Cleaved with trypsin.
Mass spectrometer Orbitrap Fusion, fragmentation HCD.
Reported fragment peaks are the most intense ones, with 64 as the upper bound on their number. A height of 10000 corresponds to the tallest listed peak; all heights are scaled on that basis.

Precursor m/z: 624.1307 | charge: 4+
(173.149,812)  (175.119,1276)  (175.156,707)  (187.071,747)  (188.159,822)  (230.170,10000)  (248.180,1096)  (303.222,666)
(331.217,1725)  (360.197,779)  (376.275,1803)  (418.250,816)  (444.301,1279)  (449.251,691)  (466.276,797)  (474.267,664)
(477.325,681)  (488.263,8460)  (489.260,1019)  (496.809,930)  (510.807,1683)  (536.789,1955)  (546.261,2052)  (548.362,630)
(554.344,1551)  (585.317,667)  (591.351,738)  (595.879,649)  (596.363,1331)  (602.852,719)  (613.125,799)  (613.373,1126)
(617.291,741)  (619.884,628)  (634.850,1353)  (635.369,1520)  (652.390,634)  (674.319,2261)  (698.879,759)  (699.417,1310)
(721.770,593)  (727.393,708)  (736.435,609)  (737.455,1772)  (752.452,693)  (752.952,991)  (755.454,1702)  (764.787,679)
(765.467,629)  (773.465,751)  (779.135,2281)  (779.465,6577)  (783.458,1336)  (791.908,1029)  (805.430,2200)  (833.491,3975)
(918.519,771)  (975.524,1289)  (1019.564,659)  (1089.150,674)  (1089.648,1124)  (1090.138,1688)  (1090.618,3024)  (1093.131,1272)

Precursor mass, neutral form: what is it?
By the relation M = (m/z − 1.00728) × 4, M is 2492.494 Da.

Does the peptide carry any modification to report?
Yes. Mods: a TMT 6/10/11-plex tag on the N-terminus, a TMT 6/10/11-plex tag on K6, a TMT 6/10/11-plex tag on K10 and a TMT 6/10/11-plex tag on K16.

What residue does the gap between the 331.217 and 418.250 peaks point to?
Gap: 87.033 | Match: serine (S) | Residue mass: 87.032

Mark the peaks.
376.275 [y1], 477.325 [y2], 548.362 [y3], 736.435 [y5], 833.491 [y6], 595.879 [y7^2], 737.455 [y10^2], 721.770 [y15^3], 331.217 [b1], 418.250 [b2], 510.807 [b6^2], 602.852 [b8^2], 652.390 [b9^2], 554.344 [b10^3], 303.222 [a1], 230.170 [cleaved tag]

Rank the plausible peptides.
{"(+229.16)-TSSGTK(+229.16)PSVK(+229.16)PTSATK(+229.16)": "very strong"}

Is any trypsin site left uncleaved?
Zero.

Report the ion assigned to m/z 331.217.
Ion b1 is the peak at m/z 331.217: the first residue (T), charge 1+.